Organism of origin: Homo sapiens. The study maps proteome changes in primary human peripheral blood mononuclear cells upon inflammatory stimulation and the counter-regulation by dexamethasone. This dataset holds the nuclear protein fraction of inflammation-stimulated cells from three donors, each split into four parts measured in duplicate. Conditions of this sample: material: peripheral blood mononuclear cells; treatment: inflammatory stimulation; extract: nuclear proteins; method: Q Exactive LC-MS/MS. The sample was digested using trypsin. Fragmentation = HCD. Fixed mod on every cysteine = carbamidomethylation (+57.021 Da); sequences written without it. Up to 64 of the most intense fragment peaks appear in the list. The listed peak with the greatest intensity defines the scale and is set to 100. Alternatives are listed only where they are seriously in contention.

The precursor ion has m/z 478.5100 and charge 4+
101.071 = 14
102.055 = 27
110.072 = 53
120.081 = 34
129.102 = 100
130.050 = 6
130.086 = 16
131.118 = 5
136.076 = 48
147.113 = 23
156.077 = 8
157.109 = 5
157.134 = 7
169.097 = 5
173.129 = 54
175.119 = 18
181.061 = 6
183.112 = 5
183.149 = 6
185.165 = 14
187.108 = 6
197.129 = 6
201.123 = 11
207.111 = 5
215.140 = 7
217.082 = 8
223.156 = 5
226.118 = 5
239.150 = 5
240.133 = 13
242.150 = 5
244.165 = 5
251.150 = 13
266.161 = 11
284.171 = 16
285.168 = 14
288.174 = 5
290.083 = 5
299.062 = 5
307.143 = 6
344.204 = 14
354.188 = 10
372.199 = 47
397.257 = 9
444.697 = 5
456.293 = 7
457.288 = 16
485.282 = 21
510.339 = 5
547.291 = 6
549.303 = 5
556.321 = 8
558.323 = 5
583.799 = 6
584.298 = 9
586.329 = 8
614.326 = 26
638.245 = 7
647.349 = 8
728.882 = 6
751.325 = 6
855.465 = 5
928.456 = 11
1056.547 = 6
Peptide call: RQSLELQKCEEILHK
Assignment confidence: 0.99
Close rivals: nothing close
Modified residues: only the fixed ones; Backbone bonds with an ion: 10 of 14; Protein match: Tyrosine-protein kinase BAZ1B (BAZ1B, Q9UIG0); Residues: 1340-1354; Protein's organism: Homo sapiens; Neutral mass: 1910.011 Da
What each peak is: imm Q at 101.071, imm E at 102.055, imm H at 110.072, y_1-H2O at 129.102, y_1-NH3 at 130.086, y_1 at 147.113, y_2-H2O at 266.161, y_2 at 284.171, b_2 at 285.168, a_3 at 344.204, b_3-H2O at 354.188, b_3 at 372.199, y_3 at 397.257, a_4 at 457.288, b_4 at 485.282, y_4 at 510.339, y_9-H2O^2 at 583.799, y_9-NH3^2 at 584.298, a_5 at 586.329, b_5 at 614.326, b_7 at 855.465, y_7 at 928.456, y_8 at 1056.547